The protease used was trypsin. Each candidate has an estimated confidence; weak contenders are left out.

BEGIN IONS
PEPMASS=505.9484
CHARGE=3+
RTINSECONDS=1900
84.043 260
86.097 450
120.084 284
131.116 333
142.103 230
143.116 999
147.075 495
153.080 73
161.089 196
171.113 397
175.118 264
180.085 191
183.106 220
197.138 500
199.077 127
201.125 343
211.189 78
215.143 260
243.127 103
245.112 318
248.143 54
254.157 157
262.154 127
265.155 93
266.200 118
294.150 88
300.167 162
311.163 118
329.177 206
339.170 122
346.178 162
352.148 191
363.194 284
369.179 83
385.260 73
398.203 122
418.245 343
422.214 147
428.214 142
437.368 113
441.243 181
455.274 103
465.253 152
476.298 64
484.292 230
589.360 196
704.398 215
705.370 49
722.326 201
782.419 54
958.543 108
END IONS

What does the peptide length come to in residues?
Peptide length = 14 residues.

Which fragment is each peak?
  175.118 y1+
  262.154 y2+
  363.194 y3+
  476.298 y4+
  589.360 y5+
  704.398 y6+
  171.113 b2+
  300.167 b3+
  346.178 y3-NH3+
  958.543 y9-NH3+
  143.116 a2+
  329.177 internal LQS
  84.043 immonium E-H2O
  86.097 immonium L/I

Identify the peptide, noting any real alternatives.
GIELQSLADLITSR - very high, 99%

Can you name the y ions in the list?
y1, y2, y3, y4, y5 and y6.

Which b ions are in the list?
b2 and b3.